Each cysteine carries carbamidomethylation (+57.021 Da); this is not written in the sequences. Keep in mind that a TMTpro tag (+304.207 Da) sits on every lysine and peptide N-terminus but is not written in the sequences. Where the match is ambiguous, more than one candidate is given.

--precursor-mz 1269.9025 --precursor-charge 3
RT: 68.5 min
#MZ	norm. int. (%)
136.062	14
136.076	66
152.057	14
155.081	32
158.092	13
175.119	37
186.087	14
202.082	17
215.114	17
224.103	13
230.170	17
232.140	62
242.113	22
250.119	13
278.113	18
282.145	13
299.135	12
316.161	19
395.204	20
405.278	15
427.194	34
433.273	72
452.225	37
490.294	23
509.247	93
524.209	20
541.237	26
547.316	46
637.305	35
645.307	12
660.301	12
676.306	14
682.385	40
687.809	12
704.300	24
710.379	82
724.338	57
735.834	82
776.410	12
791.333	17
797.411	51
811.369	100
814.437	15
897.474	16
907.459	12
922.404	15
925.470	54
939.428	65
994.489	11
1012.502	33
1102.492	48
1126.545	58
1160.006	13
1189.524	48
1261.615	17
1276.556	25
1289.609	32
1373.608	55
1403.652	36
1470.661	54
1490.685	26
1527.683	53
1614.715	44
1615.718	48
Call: QGGYSQSNYNSPGSGQNYSGPPSSYQSSQGGYGR (almost certain)
Molecular formula: C154[13C]7H232N46[15N]2O60 | Calculated mass: 3806.6754 Da | Explained intensity: 90% | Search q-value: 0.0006 | Protein's organism: Homo sapiens | Measured neutral mass: 3806.686 Da
Assigned peaks: 811.369 is y8; 509.247 is y5; 710.379 is b4; 735.834 is y14²⁺; 433.273 is b1; 136.076 is imm. Y; 939.428 is y9; 232.140 is y2; 1126.545 is b8; 724.338 is y7; 1373.608 is y13; 1470.661 is y14; 925.470 is b6; 1527.683 is y15; 797.411 is b5; 1102.492 is y10; 1615.718 is y16 isotope; 1189.524 is y11; 547.316 is b3; 1614.715 is y16; 682.385 is a4; 175.119 is y1; 452.225 is y4; 1403.652 is b10; 637.305 is y6; 427.194 is internal PGSGQ; 1012.502 is b7; 1289.609 is b9; 155.081 is internal PG; 1490.685 is b11; 541.237 is internal PGSGQN; 1276.556 is y12; 490.294 is b2; 242.113 is internal SPG; 395.204 is y3; 278.113 is internal NY; 202.082 is internal SN; 1261.615 is a9; 215.114 is y2-NH3; 897.474 is a6; 922.404 is y9-NH3; 405.278 is a1; 186.087 is internal GQ; 158.092 is y1-NH3; 250.119 is internal NY-CO; 282.145 is internal PPS; 224.103 is internal SPG-H2O; 660.301 is internal PPSSYQ; 299.135 is internal NSP; 907.459 is b6-H2O; 994.489 is b7-H2O

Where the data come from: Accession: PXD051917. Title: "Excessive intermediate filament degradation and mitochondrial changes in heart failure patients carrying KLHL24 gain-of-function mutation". The origin of the sample is Homo sapiens. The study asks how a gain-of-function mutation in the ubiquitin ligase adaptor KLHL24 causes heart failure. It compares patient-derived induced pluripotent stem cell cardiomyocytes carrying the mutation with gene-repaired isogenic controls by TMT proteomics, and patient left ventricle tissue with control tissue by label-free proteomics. Protease: trypsin. Instrument: Orbitrap Exploris 480 (fragmentation by HCD).